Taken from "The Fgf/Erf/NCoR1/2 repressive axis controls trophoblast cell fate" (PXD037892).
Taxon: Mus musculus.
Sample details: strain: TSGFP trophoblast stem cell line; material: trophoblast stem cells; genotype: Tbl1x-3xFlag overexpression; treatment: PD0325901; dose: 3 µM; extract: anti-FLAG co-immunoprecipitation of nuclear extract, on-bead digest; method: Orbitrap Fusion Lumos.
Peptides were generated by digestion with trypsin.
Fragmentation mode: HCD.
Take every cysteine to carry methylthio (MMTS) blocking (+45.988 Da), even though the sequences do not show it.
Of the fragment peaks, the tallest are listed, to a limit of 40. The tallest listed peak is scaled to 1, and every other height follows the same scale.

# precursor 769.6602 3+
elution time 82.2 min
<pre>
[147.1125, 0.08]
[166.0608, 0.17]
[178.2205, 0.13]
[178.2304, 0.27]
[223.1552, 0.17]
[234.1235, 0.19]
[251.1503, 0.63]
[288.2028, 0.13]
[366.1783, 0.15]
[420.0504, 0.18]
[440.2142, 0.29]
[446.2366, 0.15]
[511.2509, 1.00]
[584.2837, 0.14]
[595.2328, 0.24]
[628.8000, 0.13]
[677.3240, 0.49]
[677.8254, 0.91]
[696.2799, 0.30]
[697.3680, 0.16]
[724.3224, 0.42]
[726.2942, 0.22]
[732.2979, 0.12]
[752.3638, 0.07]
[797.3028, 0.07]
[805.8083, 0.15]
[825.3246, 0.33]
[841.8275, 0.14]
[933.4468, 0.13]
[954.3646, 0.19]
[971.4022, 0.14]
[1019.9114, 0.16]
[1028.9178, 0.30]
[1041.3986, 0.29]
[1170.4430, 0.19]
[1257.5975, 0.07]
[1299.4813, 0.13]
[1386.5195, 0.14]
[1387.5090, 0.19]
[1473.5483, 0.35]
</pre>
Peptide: LHDFLAHSSEESEETCSSPR - 99%
Backbone bonds with an ion: 13 of 19; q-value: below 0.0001
Assignments: 251.1503 (b2); 1473.5483 (y13); 825.3246 (y7); 696.2799 (y6); 1028.9178 (y18++); 1041.3986 (y9); 595.2328 (y5); 1170.4430 (y10); 954.3646 (y8); 223.1552 (a2); 697.3680 (b6); 1019.9114 (y18-H2O++); 805.8083 (y14++); 446.2366 (y4); 366.1783 (b3); 1386.5195 (y12); 971.4022 (y17++); 1299.4813 (y11)